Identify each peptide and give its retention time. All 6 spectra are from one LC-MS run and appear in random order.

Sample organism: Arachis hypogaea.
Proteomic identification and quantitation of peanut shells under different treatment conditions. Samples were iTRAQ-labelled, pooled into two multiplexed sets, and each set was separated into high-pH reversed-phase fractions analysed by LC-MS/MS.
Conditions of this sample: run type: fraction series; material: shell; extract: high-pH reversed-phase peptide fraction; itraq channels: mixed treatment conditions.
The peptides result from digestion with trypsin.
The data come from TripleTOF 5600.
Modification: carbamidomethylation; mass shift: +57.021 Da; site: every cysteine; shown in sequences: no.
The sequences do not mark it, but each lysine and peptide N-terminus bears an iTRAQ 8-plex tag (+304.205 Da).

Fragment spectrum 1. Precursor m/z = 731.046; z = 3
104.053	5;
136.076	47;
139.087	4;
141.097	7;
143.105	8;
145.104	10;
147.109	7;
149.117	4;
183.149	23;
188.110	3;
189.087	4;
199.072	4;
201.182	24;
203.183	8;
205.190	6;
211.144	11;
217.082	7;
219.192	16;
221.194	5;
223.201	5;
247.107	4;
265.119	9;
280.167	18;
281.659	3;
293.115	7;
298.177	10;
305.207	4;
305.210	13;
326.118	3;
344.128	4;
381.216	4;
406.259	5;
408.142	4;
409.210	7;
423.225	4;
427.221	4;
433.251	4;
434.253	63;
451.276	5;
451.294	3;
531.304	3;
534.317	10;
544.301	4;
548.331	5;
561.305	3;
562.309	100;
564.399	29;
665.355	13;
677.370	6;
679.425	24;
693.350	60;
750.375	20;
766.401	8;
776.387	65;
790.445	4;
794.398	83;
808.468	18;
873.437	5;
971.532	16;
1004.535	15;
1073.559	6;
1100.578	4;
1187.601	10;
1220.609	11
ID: EQMTPLSEYEDKL
Estimated confidence: confident, 99%
Fragment assignments:
m/z 104.053: imm. M
m/z 136.076: imm. Y
m/z 183.149: int. PL-CO
m/z 189.087: int. SE-CO
m/z 199.072: int. SE-H2O
m/z 211.144: int. PL
m/z 217.082: int. SE
m/z 298.177: int. PLS
m/z 305.210: tag ion
m/z 406.259: a1
m/z 434.253: b1
m/z 534.317: a2
m/z 544.301: b2-H2O
m/z 548.331: int. DK
m/z 562.309: b2
m/z 564.399: y2
m/z 665.355: a3
m/z 677.370: int. EDK
m/z 679.425: y3
m/z 693.350: b3
m/z 766.401: a4
m/z 776.387: b4-H2O
m/z 794.398: b4
m/z 808.468: y4
m/z 873.437: b5-H2O
m/z 971.532: y5
m/z 1004.535: b6
m/z 1073.559: b7-H2O
m/z 1100.578: y6
m/z 1187.601: y7
m/z 1220.609: b8
Eluted at 33.4 min

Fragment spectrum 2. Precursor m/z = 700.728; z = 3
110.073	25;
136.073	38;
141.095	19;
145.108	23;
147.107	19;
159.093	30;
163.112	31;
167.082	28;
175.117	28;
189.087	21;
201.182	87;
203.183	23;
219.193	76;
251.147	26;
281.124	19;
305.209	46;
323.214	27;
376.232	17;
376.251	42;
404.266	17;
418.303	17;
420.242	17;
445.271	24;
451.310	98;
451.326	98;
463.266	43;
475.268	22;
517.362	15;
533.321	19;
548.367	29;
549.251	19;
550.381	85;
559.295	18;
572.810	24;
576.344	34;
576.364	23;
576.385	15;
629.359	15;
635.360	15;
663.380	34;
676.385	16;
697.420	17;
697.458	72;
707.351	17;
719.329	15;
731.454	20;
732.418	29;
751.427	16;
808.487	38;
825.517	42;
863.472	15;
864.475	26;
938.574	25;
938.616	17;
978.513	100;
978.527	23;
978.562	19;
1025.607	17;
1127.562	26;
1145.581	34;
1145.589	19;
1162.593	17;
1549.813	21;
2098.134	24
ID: ASLSSNNPSLQFVK
Estimated confidence: confident, 99%
Fragment assignments:
m/z 376.251: b1
m/z 445.271: b2-H2O
m/z 451.310: y1
m/z 548.367: a3
m/z 550.381: y2
m/z 576.364: b3
m/z 697.458: y3
m/z 732.418: b5-H2O
m/z 808.487: y4-NH3
m/z 825.517: y4
m/z 864.475: b6
m/z 938.616: y5
m/z 978.513: b7
m/z 1145.581: b9-NH3
m/z 1162.593: b9
Eluted at 22.0 min

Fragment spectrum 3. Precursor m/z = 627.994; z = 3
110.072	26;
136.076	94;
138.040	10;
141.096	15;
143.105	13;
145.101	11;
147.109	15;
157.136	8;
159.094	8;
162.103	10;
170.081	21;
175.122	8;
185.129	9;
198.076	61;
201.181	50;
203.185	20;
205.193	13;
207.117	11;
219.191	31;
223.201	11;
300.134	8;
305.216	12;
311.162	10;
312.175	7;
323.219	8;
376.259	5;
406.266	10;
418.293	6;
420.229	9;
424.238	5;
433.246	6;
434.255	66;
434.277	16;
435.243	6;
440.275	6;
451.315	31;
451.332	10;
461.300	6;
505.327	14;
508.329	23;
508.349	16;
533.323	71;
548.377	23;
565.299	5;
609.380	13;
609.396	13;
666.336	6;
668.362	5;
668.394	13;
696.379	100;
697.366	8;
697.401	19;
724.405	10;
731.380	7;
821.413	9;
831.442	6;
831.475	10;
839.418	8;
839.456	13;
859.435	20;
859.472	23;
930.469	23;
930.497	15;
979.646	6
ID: EVYYALDDTGK
Estimated confidence: confident, 99%
Fragment assignments:
m/z 136.076: imm. Y
m/z 185.129: int. AL
m/z 406.266: a1
m/z 420.229: y5++
m/z 434.255: b1
m/z 451.315: y1
m/z 505.327: a2
m/z 508.349: y2
m/z 533.323: b2
m/z 609.380: y3
m/z 666.336: y9-H2O++
m/z 668.394: a3
m/z 696.379: b3
m/z 724.405: y4
m/z 839.456: y5
m/z 859.435: b4
m/z 930.497: b5
Eluted at 22.8 min

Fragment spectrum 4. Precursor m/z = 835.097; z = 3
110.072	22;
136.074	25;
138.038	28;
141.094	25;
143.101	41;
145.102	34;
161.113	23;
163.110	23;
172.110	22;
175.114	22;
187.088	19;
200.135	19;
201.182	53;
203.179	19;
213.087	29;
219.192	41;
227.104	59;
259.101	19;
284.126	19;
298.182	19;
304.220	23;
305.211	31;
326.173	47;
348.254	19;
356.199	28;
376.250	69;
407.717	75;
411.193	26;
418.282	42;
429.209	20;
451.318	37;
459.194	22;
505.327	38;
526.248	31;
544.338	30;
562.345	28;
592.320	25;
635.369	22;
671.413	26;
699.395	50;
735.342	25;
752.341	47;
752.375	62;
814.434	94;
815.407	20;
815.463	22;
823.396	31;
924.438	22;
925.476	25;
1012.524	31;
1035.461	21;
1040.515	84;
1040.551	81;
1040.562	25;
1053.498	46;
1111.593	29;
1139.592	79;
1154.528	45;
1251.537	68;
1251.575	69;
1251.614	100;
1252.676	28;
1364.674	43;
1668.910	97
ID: LSGHDPEVLPTETAPEYSTR
Estimated confidence: confident, 99%
Fragment assignments:
m/z 110.072: imm. H
m/z 136.074: imm. Y
m/z 305.211: tag ion
m/z 407.717: b5++
m/z 505.327: b2
m/z 544.338: b3-H2O
m/z 562.345: b3
m/z 735.342: y6-NH3
m/z 814.434: b5
m/z 823.396: y7
m/z 924.438: y8
m/z 1035.461: y9-H2O
m/z 1040.515: b7
m/z 1053.498: y9
m/z 1111.593: a8
m/z 1139.592: b8
m/z 1154.528: y10
m/z 1251.575: y11
m/z 1252.676: b9
m/z 1364.674: y12
Eluted at 18.3 min

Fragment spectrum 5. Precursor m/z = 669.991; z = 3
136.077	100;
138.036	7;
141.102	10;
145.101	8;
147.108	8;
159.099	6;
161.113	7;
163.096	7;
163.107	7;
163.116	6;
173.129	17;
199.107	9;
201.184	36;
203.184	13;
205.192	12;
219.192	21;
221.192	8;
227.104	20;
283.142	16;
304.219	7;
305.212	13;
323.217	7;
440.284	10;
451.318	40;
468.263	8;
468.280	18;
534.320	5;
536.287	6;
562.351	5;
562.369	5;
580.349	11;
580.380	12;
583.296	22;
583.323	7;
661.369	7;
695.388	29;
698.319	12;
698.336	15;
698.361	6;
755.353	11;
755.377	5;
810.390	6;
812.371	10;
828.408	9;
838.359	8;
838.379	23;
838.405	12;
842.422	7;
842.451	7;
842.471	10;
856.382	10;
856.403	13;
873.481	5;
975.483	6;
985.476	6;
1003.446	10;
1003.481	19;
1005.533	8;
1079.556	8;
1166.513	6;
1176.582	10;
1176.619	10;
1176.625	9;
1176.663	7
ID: YDDGTFYFDEK
Estimated confidence: confident, 99%
Fragment assignments:
m/z 136.077: imm. Y
m/z 305.212: tag ion
m/z 440.284: a1
m/z 451.318: y1
m/z 468.280: b1
m/z 562.351: y2-H2O
m/z 583.296: b2
m/z 695.388: y3
m/z 698.336: b3
m/z 755.353: b4
m/z 828.408: a5
m/z 838.379: b5-H2O
m/z 842.451: y4
m/z 856.403: b5
m/z 985.476: b6-H2O
m/z 1003.481: b6
m/z 1005.533: y5
m/z 1166.513: b7
Eluted at 25.6 min

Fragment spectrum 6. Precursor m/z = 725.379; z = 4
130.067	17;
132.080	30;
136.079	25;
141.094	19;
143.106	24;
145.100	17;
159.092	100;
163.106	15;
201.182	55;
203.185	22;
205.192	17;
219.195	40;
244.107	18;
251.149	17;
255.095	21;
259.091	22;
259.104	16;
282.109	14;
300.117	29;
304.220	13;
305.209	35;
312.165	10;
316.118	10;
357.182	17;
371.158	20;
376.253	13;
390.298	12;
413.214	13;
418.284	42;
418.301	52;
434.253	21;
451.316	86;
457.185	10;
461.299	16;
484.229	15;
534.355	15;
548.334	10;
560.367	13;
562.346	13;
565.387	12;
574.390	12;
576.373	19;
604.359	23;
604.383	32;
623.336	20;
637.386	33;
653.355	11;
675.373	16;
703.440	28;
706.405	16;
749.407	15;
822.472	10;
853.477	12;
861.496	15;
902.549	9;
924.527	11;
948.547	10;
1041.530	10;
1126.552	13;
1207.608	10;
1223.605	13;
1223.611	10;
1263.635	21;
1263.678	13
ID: LWVSASEEGWLLPSDAESWK
Estimated confidence: confident, 99%
Fragment assignments:
m/z 159.092: imm. W
m/z 282.109: int. PSD-H2O
m/z 300.117: int. PSD
m/z 305.209: tag ion
m/z 371.158: int. PSDA
m/z 390.298: a1
m/z 418.301: b1
m/z 451.316: y1
m/z 576.373: a2
m/z 604.383: b2
m/z 637.386: y2
m/z 703.440: b3
m/z 853.477: y4
m/z 924.527: y5
m/z 948.547: b6
m/z 1126.552: y7
m/z 1223.611: y8
m/z 1263.635: b9
Eluted at 54.6 min